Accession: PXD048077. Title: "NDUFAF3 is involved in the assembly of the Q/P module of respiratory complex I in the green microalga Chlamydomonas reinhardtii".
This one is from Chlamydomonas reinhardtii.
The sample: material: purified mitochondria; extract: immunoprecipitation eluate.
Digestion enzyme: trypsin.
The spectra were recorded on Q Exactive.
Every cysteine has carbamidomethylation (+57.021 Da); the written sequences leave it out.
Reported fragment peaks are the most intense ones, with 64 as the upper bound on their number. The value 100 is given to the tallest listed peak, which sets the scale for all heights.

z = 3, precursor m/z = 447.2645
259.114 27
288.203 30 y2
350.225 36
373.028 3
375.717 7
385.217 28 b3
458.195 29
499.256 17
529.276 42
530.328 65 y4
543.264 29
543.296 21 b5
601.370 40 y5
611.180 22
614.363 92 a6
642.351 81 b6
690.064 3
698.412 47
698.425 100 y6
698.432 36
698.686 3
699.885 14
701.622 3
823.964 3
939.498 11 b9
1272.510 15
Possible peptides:
1. IRN(deam)TGVPAELLR (probable)
Mods: deamidation on N3
Molecular formula: C58H102N18O18
Calculated mass: 1338.7619 Da
Intensity explained: 58%
From protein: 2-oxoglutarate dehydrogenase, mitochondrial (CHLRE_12g537200v5, A0A2K3D581)
Protein's organism: Chlamydomonas reinhardtii
Observed mass: 1338.772 Da